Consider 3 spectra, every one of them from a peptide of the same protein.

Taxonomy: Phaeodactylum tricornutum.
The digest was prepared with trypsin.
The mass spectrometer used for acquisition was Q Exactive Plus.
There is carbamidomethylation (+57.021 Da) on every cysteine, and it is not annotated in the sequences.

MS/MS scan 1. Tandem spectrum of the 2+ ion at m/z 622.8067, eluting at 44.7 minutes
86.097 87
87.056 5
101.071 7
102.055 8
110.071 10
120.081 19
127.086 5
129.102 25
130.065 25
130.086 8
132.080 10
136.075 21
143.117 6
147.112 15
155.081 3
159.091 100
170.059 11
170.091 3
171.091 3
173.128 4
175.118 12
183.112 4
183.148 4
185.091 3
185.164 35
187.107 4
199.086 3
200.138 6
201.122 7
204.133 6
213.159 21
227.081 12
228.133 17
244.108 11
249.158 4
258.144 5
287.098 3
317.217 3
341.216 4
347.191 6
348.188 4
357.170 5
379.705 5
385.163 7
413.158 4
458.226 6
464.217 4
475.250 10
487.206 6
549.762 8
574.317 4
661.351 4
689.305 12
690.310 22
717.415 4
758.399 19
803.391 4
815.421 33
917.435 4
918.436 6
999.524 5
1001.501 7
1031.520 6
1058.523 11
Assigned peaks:
147.112,y1+
347.191,y3+
475.250,y4+
574.317,y5+
661.351,y6+
758.399,y7+
379.705,y7++
815.421,y8+
1001.501,y9+
1058.523,y10+
244.108,b2+
487.206,b4+
129.102,y1-H2O+
130.086,y1-NH3+
258.144,y2-H2O+
458.226,y4-NH3+
101.071,imm. Q
102.055,imm. E
159.091,imm. W
ID: WGWGPSVQAEK (0.99)

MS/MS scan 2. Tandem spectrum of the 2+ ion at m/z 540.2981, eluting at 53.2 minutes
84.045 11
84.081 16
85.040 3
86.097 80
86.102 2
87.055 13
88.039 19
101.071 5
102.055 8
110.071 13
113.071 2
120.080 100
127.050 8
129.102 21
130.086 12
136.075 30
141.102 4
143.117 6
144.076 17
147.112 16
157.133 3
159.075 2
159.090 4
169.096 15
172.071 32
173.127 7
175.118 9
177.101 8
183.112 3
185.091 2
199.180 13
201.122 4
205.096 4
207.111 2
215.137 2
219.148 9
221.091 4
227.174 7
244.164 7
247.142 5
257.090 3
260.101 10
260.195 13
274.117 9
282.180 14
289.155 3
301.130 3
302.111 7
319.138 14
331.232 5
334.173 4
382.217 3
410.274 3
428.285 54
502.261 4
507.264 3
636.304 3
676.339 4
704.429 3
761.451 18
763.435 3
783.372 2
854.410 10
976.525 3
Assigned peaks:
147.112,y1+
260.195,y2+
331.232,y3+
428.285,y4+
704.429,y6+
761.451,y7+
172.071,b2+
319.138,b3+
129.102,y1-H2O+
130.086,y1-NH3+
410.274,y4-H2O+
301.130,b3-H2O+
302.111,b3-NH3+
87.055,a1+
144.076,a2+
141.102,internal PA-CO
169.096,internal PA
177.101,internal GF-CO
205.096,internal GF
221.091,internal GY
282.180,internal LPA
334.173,internal GYL
84.081,imm. K-NH3
86.097,imm. L/I
120.080,imm. F
136.075,imm. Y
ID: NGFGYLPALK (0.99)

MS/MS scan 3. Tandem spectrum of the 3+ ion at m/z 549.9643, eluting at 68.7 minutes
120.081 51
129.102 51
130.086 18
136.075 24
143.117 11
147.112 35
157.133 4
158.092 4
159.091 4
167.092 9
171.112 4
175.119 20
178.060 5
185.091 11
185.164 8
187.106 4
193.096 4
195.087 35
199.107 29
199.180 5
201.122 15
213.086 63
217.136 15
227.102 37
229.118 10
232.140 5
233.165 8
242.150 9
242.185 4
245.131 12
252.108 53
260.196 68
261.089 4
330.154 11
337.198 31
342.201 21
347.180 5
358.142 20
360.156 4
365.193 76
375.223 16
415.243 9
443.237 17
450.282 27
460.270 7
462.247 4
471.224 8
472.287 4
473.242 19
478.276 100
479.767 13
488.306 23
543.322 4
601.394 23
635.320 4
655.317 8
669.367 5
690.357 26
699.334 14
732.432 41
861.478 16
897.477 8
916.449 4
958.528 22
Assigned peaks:
147.112,y1+
260.196,y2+
375.223,y3+
488.306,y4+
601.394,y5+
732.432,y6+
861.478,y7+
958.528,y8+
479.767,y8++
195.087,b2+
252.108,b3+
365.193,b4+
478.276,b5+
690.357,b7+
916.449,b9+
129.102,y1-H2O+
130.086,y1-NH3+
242.185,y2-H2O+
347.180,b4-H2O+
460.270,b5-H2O+
167.092,a2+
337.198,a4+
450.282,a5+
143.117,internal GL-CO
171.112,internal GL
185.091,internal PD-CO
199.107,internal PE-CO
201.122,internal LD-CO
213.086,internal PD
217.136,internal ML-CO
227.102,internal PE
229.118,internal LD
245.131,internal ML
261.089,internal EM
342.201,internal LLD
358.142,internal PEM
471.224,internal PEML
473.242,internal MLLD
699.334,internal PEMLLD
ID: GHGLIPDPEMLLDLK (0.99)

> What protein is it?
Early light induced protein (LHL1, B7FNY6).

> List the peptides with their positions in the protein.
WGWGPSVQAEK (60-70), GHGLIPDPEMLLDLK (91-105), NGFGYLPALK (169-178).

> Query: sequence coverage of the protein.
36 of 224 residues covered (16%).